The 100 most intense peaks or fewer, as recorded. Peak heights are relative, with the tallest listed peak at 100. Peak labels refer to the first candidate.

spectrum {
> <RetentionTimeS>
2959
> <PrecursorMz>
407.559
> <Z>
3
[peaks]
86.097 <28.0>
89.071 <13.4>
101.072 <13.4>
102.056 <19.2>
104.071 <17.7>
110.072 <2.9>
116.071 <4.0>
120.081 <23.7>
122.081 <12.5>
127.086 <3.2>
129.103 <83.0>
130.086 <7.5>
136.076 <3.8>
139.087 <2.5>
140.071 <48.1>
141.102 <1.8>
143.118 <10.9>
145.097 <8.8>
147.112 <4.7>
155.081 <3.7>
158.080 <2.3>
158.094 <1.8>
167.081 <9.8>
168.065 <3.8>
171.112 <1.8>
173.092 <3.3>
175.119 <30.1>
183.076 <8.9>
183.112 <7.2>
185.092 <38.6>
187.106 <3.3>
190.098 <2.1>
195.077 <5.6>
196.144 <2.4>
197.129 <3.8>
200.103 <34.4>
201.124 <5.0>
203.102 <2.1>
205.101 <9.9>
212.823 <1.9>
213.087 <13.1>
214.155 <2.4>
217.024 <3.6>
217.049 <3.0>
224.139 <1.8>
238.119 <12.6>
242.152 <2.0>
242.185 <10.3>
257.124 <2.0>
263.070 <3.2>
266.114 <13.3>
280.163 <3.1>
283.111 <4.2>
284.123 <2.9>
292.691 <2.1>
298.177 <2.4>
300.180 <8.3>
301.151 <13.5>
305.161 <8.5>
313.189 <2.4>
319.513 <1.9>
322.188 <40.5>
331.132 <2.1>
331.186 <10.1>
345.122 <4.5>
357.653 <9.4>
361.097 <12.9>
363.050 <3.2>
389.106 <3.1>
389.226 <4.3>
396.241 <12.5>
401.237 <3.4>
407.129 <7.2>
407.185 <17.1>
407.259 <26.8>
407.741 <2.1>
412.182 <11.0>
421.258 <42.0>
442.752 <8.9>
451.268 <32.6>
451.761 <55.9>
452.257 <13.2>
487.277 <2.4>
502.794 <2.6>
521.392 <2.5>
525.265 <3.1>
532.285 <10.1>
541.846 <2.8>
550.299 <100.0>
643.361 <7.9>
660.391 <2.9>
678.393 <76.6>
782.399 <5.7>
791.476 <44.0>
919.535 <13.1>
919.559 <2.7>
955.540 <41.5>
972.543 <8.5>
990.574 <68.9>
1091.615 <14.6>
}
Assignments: y1 (175.119), y2 (322.188), y3 (421.258), y4 (550.299), y5 (678.393), y6 (791.476), y6++ (396.241), y7 (919.535), y8 (990.574), y9 (1091.615), y1-NH3 (158.094), y2-NH3 (305.161), y4-H2O (532.285), y5-H2O (660.391), y5-NH3++ (331.186), y7-H2O++ (451.268), y7-NH3++ (451.761), y8-NH3++ (487.277), b2-H2O (213.087), b3-H2O (284.123), b4-H2O (412.182), b5-H2O (525.265), b7-H2O (782.399), a1 (102.056), a2 (203.102), TA-CO internal (145.097), TA-H2O internal (155.081), TA internal (173.092), AQ internal (200.103), QL-CO internal (214.155), QL internal (242.152), LK internal (242.185), TAQ internal (301.151), AQL internal (313.189), immonium L/I (86.097), immonium Q (101.072), immonium F (120.081)
Best hit: ETAQLKEVFR 99%
Mods: none; Molecular formula: C54H89N15O17; Calculated mass: 1219.6561 Da; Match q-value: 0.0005; Protein: Rab GTPase-activating protein 1-like, isoform 10 (RABGAP1L, B7ZAP0); Protein positions: 82-91; Species: Homo sapiens; Residues the ladder does not order: none

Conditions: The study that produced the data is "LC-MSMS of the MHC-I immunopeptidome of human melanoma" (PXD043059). Material from Homo sapiens was analysed. Conditions of this sample: extract: MHC class I immunoprecipitated peptides. Protease treatment was omitted before the peptides were measured. These spectra were measured on orbitrap.